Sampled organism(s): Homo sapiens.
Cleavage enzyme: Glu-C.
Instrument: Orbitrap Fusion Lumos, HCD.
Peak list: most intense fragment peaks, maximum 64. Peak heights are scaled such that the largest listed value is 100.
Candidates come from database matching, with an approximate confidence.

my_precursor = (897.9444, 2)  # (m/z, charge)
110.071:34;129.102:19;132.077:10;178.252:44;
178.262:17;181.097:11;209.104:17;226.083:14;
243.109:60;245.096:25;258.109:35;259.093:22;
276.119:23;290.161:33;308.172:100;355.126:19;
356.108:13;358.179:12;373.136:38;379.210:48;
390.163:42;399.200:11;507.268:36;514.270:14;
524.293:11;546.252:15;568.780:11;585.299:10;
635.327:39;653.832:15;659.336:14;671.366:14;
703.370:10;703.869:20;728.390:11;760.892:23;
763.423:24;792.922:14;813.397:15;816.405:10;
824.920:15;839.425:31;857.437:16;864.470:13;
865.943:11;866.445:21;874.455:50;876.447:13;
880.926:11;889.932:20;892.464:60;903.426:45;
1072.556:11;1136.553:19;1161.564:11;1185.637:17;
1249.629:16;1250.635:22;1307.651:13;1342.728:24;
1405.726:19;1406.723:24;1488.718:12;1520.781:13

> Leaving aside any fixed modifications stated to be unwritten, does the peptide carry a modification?
Yes. To be listed: oxidation on M10.

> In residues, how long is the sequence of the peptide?
Residue count: 16.

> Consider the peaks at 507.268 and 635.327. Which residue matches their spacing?
Delta = 128.059; match: glutamine (Q) (residue mass 128.059).

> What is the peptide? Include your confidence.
{"GIHAQQKEPM[Oxidation]IGVNQE": "98%"}

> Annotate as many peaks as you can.
ion	m/z
b3	308.172
internal-NQ	243.109
b8	892.464
b8-H2O	874.455
b4	379.210
y8	903.426
y3	390.163
b6	635.327
y3-NH3	373.136
b5	507.268
y2-H2O	258.109
imm. H	110.071
b3-H2O	290.161
y8-CH4SO	839.425
internal-PM[Oxidation]	245.096
b7	763.423
b13 iso1	1406.723
y2	276.119
b11 iso1	1250.635
y2-NH3	259.093
precursor-CH4SO^2+ iso1	866.445
b10	1136.553
b13	1405.726
internal-HA	209.104
b11-CH4SO	1185.637
b11	1249.629
y5	546.252
b12^2+	653.832
internal-PM[Oxidation]IGV	514.270
y6	659.336
a8	864.470
internal-PM[Oxidation]I	358.179
precursor-CH4SO^2+	865.943
b10-CH4SO	1072.556
b10^2+	568.780
internal-GVNQ	399.200
b13^2+	703.370

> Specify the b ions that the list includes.
b3, b4, b5, b6, b7, b8, b10, b11, b12 and b13.

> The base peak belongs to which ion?
The peak at m/z 308.172 comes from b3, that is, the first 3 residues (GIH), charge 1+.